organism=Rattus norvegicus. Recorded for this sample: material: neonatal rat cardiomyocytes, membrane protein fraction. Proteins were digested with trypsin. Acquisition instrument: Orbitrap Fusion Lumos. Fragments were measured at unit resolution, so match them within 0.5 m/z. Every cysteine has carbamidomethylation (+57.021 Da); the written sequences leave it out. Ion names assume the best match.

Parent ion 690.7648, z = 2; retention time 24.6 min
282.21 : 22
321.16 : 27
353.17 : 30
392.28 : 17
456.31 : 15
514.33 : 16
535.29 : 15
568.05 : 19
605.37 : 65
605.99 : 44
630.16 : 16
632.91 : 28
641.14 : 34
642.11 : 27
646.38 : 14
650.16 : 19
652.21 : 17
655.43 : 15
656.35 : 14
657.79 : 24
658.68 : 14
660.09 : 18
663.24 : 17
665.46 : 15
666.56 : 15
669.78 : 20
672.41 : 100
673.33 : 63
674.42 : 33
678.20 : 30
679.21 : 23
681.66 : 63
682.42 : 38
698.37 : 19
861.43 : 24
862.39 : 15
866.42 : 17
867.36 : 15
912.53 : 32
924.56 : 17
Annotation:
  535.29 y4
  698.37 y5
  861.43 y6
  681.66 parent-H2O(2+)
  862.39 y6 13C
Candidate: MDSGEYYCEAR [90%]
Mods: only the fixed ones
Elemental formula: C56H81N15O22S2
Error: +2.1 ppm
Bond coverage: 3 of 10
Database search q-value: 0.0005